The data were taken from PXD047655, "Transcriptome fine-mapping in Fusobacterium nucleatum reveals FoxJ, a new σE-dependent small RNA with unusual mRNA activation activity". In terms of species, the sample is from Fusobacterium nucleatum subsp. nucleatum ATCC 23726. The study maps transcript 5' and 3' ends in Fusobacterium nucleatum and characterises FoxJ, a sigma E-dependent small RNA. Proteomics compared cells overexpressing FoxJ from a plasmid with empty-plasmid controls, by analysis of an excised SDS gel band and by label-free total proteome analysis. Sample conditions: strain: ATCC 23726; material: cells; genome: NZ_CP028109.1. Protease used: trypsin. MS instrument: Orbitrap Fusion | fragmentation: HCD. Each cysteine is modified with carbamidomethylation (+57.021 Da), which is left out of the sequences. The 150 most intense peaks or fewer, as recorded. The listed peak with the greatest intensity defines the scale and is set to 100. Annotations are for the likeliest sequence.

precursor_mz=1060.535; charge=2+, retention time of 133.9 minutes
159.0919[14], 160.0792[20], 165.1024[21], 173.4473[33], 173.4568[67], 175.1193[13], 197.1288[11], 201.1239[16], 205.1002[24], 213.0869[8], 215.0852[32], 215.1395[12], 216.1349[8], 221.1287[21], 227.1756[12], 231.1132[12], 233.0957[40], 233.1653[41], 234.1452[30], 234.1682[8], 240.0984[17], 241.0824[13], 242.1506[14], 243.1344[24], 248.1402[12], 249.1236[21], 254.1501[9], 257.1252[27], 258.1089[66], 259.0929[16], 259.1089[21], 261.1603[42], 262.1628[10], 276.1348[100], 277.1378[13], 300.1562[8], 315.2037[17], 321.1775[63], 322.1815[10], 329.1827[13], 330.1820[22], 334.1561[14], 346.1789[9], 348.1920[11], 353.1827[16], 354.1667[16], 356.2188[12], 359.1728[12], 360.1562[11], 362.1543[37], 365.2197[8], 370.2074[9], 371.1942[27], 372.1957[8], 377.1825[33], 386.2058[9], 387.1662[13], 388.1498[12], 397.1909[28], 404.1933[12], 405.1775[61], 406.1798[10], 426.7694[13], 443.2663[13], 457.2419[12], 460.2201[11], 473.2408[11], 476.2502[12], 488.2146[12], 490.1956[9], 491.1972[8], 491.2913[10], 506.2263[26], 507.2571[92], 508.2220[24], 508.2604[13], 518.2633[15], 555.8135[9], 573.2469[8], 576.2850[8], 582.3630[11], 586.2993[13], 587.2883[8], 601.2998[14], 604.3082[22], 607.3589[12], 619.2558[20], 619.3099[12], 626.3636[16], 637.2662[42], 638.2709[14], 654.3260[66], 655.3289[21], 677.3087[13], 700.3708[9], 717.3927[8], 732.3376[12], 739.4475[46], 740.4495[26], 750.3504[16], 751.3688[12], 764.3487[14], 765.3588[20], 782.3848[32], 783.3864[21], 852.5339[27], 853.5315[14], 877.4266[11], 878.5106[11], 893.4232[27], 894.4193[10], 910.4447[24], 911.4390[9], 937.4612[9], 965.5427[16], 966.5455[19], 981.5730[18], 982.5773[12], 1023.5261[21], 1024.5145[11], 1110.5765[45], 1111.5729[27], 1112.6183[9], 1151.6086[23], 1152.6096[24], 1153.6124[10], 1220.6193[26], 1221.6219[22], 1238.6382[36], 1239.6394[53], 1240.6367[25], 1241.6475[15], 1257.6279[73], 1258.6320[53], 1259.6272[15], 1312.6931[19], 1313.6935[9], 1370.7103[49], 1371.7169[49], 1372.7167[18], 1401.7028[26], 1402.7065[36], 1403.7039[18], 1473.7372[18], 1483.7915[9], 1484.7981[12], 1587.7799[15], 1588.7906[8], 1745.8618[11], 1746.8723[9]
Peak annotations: y2 = 234.1452, y3 = 321.1775, y4 = 507.2571, y5 = 654.3260, y6 = 782.3848, y7 = 910.4447, y8 = 1023.5261, y10 = 1257.6279, y11 = 1370.7103, y12 = 1483.7915, b2 = 233.0957, b4 = 508.2220, b5 = 637.2662, b6 = 750.3504, y2-H2O = 216.1349, y6-NH3 = 765.3588, y7-NH3 = 893.4232, b2-H2O = 215.0852, b3-H2O = 362.1543, b5-H2O = 619.2558, b6-H2O = 732.3376, a2 = 205.1002, internal-SLQ = 329.1827, internal-IFS-H2O = 330.1820, internal-IFS = 348.1920, internal-QEI-H2O = 353.1827, internal-EII = 356.2188, internal-TFQ-H2O = 359.1728, internal-LQQ = 370.2074, internal-QEI = 371.1942, internal-TFQ = 377.1825, internal-FQE-H2O = 387.1662, internal-QQF = 404.1933, internal-FQE = 405.1775, internal-SLQQ = 457.2419, internal-FSLQ = 476.2502, internal-TFQE = 506.2263, internal-FQEI = 518.2633, imm(W) = 159.0919, y3 13C = 322.1815, internal-QEI 13C = 372.1957, internal-FQE 13C = 406.1798, y4 13C = 508.2604, b5 13C = 638.2709, y5 13C = 655.3289, y6 13C = 783.3864, y7-NH3 13C = 894.4193, y10 13C = 1258.6320, y10 13C2 = 1259.6272, y11 13C = 1371.7169, y11 13C2 = 1372.7167, y12 13C = 1484.7981
Proposed peptides:
1) MTFQEIIFSLQQFWSSK | 0.99
PTMs: none
Matched intensity: 42%
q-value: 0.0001
Precursor neutral mass: 2119.055 Da
Looks chimeric with: LFISANAYSGESGTIFSVVR (2+, m/z 1059.55): y1 = 175.1193, b2 = 261.1603, y5 = 607.3589, b7 = 717.3927, y8 = 878.5106, y9 = 965.5427, b10 = 1024.5145, y11 = 1151.6086, y12 = 1238.6382, y13 = 1401.7028